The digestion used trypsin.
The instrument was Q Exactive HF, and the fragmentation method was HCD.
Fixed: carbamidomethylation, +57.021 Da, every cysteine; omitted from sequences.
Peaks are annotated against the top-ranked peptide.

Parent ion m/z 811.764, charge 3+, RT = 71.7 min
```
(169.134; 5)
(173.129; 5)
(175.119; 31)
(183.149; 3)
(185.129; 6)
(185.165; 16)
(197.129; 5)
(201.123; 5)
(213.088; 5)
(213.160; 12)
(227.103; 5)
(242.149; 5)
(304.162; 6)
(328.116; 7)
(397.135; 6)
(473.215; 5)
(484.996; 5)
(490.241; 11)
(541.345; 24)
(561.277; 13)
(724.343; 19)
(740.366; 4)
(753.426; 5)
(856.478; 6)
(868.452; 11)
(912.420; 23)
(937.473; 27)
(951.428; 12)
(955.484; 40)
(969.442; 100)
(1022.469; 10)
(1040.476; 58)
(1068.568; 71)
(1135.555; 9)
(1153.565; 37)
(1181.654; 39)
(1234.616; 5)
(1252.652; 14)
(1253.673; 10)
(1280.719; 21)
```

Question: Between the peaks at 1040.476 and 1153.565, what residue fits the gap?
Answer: Observed 113.089, residue mass 113.084, matched to leucine or isoleucine (L/I).

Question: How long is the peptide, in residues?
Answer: Peptide length = 22 residues.

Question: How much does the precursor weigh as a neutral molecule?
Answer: 2432.270 Da. Working: subtract the proton mass 1.00728 from the m/z, then multiply by 3.

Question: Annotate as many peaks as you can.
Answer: internal LS-CO 173.129; y1 175.119; internal LA 185.129; internal LV-CO 185.165; internal LS 201.123; internal PD 213.088; internal LV 213.160; internal LAG 242.149; y2 304.162; internal PDD 328.116; y3-NH3 473.215; y3 490.241; b5 541.345; y4 561.277; y5 724.343; b7 753.426; b8 868.452; y7 912.420; b9-H2O 937.473; y8-H2O 951.428; b9 955.484; y8 969.442; y9-H2O 1022.469; y9 1040.476; b10 1068.568; y10-H2O 1135.555; y10 1153.565; b11 1181.654; y11-H2O 1234.616; b12 1280.719

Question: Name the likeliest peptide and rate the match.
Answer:
1. RLSLAPDDSLLVLAGTSYAWER, very strong, 99%

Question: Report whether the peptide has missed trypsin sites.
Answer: Missed cleavages: 1; C-terminal to R1.

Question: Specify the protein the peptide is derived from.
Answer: 3-hydroxyanthranilate 3,4-dioxygenase (HAAO, P46952), residues 245 to 266.

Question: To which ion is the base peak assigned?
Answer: mz=969.442; ion=y8; description=the last 8 residues (GTSYAWER), charge 1+